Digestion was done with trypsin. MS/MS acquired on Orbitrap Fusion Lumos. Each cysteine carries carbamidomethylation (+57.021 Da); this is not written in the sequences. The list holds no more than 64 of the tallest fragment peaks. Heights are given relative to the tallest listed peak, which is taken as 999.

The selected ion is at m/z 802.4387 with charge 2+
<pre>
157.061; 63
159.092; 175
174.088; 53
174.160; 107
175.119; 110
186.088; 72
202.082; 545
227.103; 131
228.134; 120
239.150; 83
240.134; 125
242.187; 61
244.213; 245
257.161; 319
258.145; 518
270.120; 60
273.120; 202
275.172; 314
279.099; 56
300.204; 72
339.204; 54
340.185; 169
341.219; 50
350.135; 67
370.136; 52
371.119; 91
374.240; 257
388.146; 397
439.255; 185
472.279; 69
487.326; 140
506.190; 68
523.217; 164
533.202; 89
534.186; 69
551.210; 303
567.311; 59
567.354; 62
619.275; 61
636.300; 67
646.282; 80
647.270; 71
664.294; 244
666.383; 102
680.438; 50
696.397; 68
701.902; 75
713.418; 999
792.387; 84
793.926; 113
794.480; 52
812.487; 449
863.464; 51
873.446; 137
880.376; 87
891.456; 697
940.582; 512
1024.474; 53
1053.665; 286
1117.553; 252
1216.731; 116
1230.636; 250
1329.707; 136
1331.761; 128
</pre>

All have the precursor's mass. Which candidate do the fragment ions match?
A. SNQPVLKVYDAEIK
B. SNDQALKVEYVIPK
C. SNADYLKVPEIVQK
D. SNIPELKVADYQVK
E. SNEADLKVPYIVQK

Candidate C: SNADYLKVPEIVQK. Ion matches (b and y): 2 for A, 2 for B, 21 for C, 4 for D and 8 for E.

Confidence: high
Fragment assignments: a2 174.088; int NA 186.088; b2 202.082; int PE 227.103; int VQ 228.134; int LK 242.187; y2-H2O 257.161; y2-NH3 258.145; b3 273.120; y2 275.172; int DY 279.099; int PEI 340.185; int IVQ 341.219; int ADY 350.135; b4-H2O 370.136; b4-NH3 371.119; y3 374.240; b4 388.146; int VPEI 439.255; y4 487.326; a5 523.217; b5-H2O 533.202; b5-NH3 534.186; b5 551.210; int PEIVQ 567.311; a6 636.300; b6-H2O 646.282; b6-NH3 647.270; b6 664.294; y11++ 666.383; y6-NH3 696.397; y12++ 701.902; y6 713.418; b7 792.387; prec-NH3++ 793.926; y7-H2O 794.480; y7 812.487; a8 863.464; b8-H2O 873.446; b8 891.456; y8 940.582; y9 1053.665; b10 1117.553; y10 1216.731; b11 1230.636; b12 1329.707; y11 1331.761